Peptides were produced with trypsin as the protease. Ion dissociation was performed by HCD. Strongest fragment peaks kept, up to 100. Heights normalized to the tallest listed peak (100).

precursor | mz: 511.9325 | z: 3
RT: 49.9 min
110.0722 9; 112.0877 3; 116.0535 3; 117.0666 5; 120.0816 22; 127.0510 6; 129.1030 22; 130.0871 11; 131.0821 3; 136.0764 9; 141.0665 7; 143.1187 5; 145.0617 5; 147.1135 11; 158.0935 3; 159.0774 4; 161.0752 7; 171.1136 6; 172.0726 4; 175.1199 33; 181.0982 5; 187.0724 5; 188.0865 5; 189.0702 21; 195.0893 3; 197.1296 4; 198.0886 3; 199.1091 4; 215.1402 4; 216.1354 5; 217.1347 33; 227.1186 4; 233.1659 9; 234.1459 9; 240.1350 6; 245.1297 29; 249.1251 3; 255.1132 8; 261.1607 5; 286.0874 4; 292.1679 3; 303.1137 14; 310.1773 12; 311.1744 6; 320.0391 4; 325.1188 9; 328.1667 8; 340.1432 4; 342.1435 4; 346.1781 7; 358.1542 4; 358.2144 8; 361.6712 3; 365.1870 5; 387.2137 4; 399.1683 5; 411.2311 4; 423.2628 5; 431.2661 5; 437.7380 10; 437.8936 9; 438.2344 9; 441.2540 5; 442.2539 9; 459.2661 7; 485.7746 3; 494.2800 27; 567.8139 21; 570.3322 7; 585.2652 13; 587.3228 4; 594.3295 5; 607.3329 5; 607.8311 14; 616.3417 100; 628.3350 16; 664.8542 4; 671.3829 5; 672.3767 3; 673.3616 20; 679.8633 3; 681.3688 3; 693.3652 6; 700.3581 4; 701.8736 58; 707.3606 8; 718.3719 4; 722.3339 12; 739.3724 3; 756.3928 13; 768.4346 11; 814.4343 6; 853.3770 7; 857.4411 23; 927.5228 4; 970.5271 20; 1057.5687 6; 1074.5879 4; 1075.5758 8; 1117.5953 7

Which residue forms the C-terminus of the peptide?
Arginine, written R.

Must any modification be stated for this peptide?
Negative.

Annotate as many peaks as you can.
* 175.12 = y1
* 387.21 = y5²⁺
* 437.74 = y6²⁺
* 494.28 = y7²⁺
* 567.81 = y8²⁺
* 616.34 = y9²⁺
* 411.23 = y9³⁺
* 673.36 = y10²⁺
* 701.87 = y11²⁺
* 189.07 = b2
* 303.11 = b3
* 158.09 = y1-NH3
* 442.25 = y3-NH3
* 628.34 = y4-NH3
* 756.39 = y5-NH3
* 857.44 = y6-NH3
* 970.53 = y7-NH3
* 1117.60 = y8-NH3
* 607.33 = y9-H2O²⁺
* 607.83 = y9-NH3²⁺
* 664.85 = y10-NH3²⁺
* 693.37 = y11-NH3²⁺
* 286.09 = b3-NH3
* 161.08 = a2
* 172.07 = internal GN
* 197.13 = internal LT-H2O
* 215.14 = internal LT
* 217.13 = internal PF-CO
* 233.17 = internal FL-CO
* 245.13 = internal PF
* 261.16 = internal FL
* 358.21 = internal PFL
* 459.27 = internal PFLT
* 587.32 = internal PFLTQ
* 112.09 = R-NH3 immonium
* 120.08 = F immonium

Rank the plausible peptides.
MGNPFLTQWQRR
Assignment confidence: almost certain
Runners-up: -